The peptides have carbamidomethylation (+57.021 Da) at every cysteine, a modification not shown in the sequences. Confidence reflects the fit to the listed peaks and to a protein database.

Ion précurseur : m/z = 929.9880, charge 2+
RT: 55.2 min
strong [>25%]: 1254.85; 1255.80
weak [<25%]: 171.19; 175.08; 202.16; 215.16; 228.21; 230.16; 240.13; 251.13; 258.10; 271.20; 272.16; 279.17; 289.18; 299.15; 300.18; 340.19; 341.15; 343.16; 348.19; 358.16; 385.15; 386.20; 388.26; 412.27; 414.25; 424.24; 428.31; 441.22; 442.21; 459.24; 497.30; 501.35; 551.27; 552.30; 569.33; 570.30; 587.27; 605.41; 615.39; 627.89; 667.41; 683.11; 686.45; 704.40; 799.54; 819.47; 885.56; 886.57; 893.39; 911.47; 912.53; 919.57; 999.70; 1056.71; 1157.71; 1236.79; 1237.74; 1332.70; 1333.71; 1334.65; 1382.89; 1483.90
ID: SNSSTQPTGSIIANLVNR
Match confidence: almost certain, 99%
Could also be: none in contention
Modifications: none; Matched intensity: 56%; Source protein: Immunodominant antigen, putative (Tb07.5F10.700, Q57UM8)
Assignments: 1254.85 y12, 1255.80 y12 M+1, 912.53 y8, 686.45 y6, 289.18 b3 or y2, 799.54 y7, 175.08 y1, 202.16 b2, 1382.89 y13, 1056.71 y10, 683.11 y13-18^2, 615.39 y5, 459.24 b5-18, 358.16 b4-18, 348.19 a4, 1236.79 y12-18, 388.26 y3, 886.57 y17^2, 1157.71 y11, 587.27 b6-18, 999.70 y9, 501.35 y4, 1483.90 y14, 605.41 b6, 627.89 y12^2

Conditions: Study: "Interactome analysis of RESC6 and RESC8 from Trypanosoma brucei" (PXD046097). Organism(s): Trypanosoma brucei. The study asks how the organizer protein RESC14 shapes protein interactions within the RNA editing substrate binding complex in Trypanosoma brucei mitochondria. RESC6 and RESC8 were TurboID-tagged in a RESC14 RNAi background, biotinylated mitochondrial proteins were pulled down with streptavidin, and the parental 29-13 cells served as the negative control. The digesting enzyme was trypsin. Mass spectrometer: Orbitrap Fusion Lumos. Fragmentation method: HCD. Fragments were measured at unit resolution, so match them within 0.5 m/z.